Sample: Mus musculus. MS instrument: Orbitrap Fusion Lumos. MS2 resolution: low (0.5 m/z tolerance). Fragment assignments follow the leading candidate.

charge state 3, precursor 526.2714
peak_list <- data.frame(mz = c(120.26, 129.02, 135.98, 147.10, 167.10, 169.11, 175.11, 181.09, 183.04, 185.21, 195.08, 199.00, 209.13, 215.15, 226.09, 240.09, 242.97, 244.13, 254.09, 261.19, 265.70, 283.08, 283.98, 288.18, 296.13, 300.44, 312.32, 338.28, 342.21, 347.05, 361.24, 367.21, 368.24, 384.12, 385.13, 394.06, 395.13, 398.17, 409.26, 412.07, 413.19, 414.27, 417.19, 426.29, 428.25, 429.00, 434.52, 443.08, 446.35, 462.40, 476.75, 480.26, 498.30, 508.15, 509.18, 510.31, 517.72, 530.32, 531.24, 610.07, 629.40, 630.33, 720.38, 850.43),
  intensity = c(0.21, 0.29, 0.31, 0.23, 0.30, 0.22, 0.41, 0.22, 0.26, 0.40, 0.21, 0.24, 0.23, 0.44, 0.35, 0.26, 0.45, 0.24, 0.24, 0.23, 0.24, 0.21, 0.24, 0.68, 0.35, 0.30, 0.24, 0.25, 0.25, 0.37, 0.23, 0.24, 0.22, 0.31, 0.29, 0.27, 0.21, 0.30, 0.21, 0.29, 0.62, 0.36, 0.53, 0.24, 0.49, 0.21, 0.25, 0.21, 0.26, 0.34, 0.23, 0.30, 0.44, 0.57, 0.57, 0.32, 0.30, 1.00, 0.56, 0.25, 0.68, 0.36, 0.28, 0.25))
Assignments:
| m/z | ion |
|---|---|
| 175.11 | y1 |
| 209.13 | y3²⁺ |
| 215.15 | a2 |
| 265.70 | y4²⁺ |
| 288.18 | y2 |
| 361.24 | b7-H3PO4²⁺ |
| 417.19 | y3 |
| 428.25 | y7²⁺ |
| 530.32 | y4 |
| 629.40 | y5 |
| 630.33 | y5 iso1 |
| 850.43 | b8-H3PO4 |
Peptide candidates:
  LEQALS[+79.9663]PEVLELR	99%
Modified residues: phosphorylation on S6; Theoretical neutral mass: 1575.7909 Da; Precursor error: +0.9 ppm; Matched intensity: 26%; Cleavages seen: 6 of 12; From protein: BolA-like protein 1 (Bola1, Q9D8S9); Organism: Mus musculus; Precursor neutral mass: 1575.792 Da